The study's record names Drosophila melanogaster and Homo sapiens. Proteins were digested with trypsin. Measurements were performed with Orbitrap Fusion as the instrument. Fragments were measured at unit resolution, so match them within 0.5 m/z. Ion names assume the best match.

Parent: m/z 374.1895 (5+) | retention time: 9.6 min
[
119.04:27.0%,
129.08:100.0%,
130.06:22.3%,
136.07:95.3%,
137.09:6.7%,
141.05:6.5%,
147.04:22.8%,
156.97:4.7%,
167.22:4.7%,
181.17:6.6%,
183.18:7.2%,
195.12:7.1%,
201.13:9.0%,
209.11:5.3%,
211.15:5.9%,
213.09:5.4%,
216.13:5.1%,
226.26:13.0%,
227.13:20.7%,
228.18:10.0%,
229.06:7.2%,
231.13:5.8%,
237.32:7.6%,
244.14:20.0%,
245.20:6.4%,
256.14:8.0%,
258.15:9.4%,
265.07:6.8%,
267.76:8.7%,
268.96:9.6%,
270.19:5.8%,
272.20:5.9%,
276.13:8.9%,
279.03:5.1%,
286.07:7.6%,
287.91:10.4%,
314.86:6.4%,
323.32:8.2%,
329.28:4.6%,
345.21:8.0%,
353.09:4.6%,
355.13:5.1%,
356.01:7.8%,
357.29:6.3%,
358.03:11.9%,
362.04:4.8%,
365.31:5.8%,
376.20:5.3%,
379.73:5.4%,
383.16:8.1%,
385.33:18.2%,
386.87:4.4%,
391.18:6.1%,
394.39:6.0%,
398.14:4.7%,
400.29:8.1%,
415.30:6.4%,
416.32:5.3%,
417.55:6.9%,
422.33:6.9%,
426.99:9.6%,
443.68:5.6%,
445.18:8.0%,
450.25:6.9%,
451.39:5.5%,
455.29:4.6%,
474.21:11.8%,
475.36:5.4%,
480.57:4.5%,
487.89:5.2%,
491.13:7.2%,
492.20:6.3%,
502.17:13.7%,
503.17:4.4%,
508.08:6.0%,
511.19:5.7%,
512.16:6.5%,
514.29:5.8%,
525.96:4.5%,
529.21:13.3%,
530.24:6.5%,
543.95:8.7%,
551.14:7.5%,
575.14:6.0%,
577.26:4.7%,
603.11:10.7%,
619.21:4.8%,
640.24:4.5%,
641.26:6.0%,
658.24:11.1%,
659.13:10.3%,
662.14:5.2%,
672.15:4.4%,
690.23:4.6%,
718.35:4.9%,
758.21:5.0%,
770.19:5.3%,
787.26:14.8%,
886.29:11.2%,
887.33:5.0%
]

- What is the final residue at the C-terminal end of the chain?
  It is lysine (K).

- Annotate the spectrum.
  147.04: y1 +K; 244.14: y2 +P; 400.29: y3 +R; 529.21: y4 +E; 658.24: y5 +E; 787.26: y6 +E; 886.29: y7 +V; 443.68: y7(2+); 426.99: b7(2+); 129.08: y1-18; 227.13: y2-17; 383.16: y3-17; 511.19: y4-18; 640.24: y5-18; 136.07: immonium Y; 887.33: y7 isotope

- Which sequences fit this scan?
  YSREETSKVEEERPK [99%]